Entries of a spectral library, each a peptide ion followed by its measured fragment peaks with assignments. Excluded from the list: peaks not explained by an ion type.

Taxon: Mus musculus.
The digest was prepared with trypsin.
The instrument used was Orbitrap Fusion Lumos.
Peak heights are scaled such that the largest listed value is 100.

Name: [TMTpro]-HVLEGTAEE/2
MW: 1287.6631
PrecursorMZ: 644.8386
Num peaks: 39
141.066 1 int(GT-H2O)
145.097 2 int(TA-CO)
148.060 8 y1+
155.081 2 int(TA-H2O)
159.076 1 int(GT)
173.092 10 int(TA)
185.165 1 int(VL-CO)
201.087 12 int(AE)
212.103 4 int(GTA-H2O)
213.160 2 int(VL)
230.113 2 int(GTA)
243.134 5 int(LE)
259.092 24 y2-H2O+
270.108 6 int(EGT-H2O)
277.103 4 y2+
288.119 3 int(EGT)
300.155 3 int(LEG)
302.134 2 int(TAE)
330.129 2 y3-H2O+
348.140 2 y3+
359.156 3 int(EGTA)
414.278 14 a1+
442.273 88 b1+
488.198 1 y5-H2O+
513.346 12 a2+
541.341 100 b2+
626.431 13 a3+
654.425 51 b3+
755.473 7 a4+
783.467 49 b4+
822.479 1 b5-H2O+
840.489 36 b5+
913.542 8 a6+
923.526 69 b6-H2O+
941.536 11 b6+
984.577 2 a7+
994.563 8 b7-H2O+
1012.573 6 b7+
1141.615 2 b8+
Posterior probability: 99%

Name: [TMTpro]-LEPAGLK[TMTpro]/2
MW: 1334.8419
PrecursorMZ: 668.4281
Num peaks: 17
305.213 28 tag ion
390.302 17 a1+
418.297 56 b1+
451.318 46 y1+
519.344 11 a2+
547.339 77 b2+
564.402 7 y2+
621.423 25 y3+
644.390 4 b3+
692.460 8 y4+
715.429 13 b4+
772.448 11 b5+
789.513 100 y5+
857.538 5 a6+
885.535 16 b6+
900.547 10 y6-H2O+
918.556 19 y6+
Posterior probability: 99%

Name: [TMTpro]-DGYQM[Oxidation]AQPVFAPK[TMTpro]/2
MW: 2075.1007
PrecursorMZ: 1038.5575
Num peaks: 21
305.213 15 tag ion
420.240 13 b1+
451.318 20 y1+
477.260 7 b2+
548.371 100 y2+
602.379 14 y3-NH3+
612.328 9 a3+
619.407 21 y3+
640.325 16 b3+
766.476 20 y4+
768.383 20 b4+
851.417 9 b5-CH4SO+
915.415 7 b5+
922.455 15 b6-CH4SO+
962.594 31 y6+
986.453 7 b6+
1050.515 31 b7-CH4SO+
1086.514 10 a7+
1114.511 32 b7+
1246.635 6 b9-CH4SO+
1393.700 12 b10-CH4SO+
Posterior probability: 99%